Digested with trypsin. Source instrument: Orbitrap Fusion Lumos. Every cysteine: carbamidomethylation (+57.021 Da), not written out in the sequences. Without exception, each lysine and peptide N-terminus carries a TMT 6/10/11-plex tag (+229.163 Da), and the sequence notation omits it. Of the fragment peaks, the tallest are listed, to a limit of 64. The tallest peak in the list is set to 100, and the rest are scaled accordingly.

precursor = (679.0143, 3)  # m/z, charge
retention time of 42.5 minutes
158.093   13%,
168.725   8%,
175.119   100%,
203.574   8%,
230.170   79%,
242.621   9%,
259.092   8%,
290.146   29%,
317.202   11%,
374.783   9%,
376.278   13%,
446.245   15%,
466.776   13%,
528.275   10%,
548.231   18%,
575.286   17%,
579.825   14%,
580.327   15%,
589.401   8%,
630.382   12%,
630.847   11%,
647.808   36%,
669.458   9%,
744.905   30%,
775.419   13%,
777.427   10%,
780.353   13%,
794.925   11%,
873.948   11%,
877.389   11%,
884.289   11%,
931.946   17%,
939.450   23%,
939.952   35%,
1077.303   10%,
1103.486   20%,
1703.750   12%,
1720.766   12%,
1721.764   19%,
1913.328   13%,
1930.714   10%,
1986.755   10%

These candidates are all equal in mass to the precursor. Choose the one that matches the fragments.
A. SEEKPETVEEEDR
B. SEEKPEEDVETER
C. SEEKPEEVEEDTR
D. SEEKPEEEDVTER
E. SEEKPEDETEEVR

A, peptide SEEKPETVEEEDR.

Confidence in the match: 0.99
Labelled peaks: y1-NH3 at 158.093, y1 at 175.119, cleaved tag at 230.170, y2 at 290.146, b1 at 317.202, b2 at 446.245, b4 2+ at 466.776, y4 at 548.231, b3 at 575.286, b6 2+ at 579.825, b6 2+ isotope at 580.327, y7 at 877.389, y9 at 1103.486